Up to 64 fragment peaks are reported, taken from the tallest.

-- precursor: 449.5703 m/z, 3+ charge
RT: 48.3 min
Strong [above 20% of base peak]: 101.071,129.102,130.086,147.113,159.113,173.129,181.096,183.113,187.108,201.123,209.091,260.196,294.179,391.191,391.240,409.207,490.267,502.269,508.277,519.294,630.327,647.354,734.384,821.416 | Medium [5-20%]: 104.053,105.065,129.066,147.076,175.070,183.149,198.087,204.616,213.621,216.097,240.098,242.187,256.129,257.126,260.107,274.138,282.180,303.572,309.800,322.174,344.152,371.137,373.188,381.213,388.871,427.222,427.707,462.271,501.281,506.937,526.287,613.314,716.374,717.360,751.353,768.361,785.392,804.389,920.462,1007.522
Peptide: EPISVSSQQMLK - 99%
PTMs: none
Chemical formula: C57H99N15O20S
Calculated monoisotopic mass: 1345.6912 Da
Precursor mass error: -1.5 ppm
Neutral mass: 1345.689 Da
Fragment assignments: 147.113 (y1), 260.196 (y2), 391.240 (y3), 519.294 (y4), 647.354 (y5), 734.384 (y6), 821.416 (y7), 1007.522 (y9), 427.222 (b4), 526.287 (b5), 613.314 (b6), 129.102 (y1-H2O), 130.086 (y1-NH3), 242.187 (y2-H2O), 501.281 (y4-H2O), 502.269 (y4-NH3), 630.327 (y5-NH3), 716.374 (y6-H2O), 717.360 (y6-NH3), 804.389 (y7-NH3), 209.091 (b2-H2O), 322.174 (b3-H2O), 409.207 (b4-H2O), 508.277 (b5-H2O), 147.076 (int SS-CO), 159.113 (int SV-CO), 173.129 (int IS-CO), 175.070 (int SS), 183.113 (int IS-H2O), 187.108 (int SV), 198.087 (int SQ-H2O), 201.123 (int IS), 216.097 (int SQ), 256.129 (int SVS-H2O), 257.126 (int QQ), 260.107 (int QM), 274.138 (int SVS), 373.188 (int QML), 101.071 (immonium Q), 104.053 (immonium M)

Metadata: The sample derives from Bos taurus. Conditions of this sample: strain: German Holstein; material: kidney cortex and medulla; medium: total mixed ration, 15% crude protein. The peptides come from proteins digested with trypsin. The experiment used Q Exactive HF as its mass spectrometer.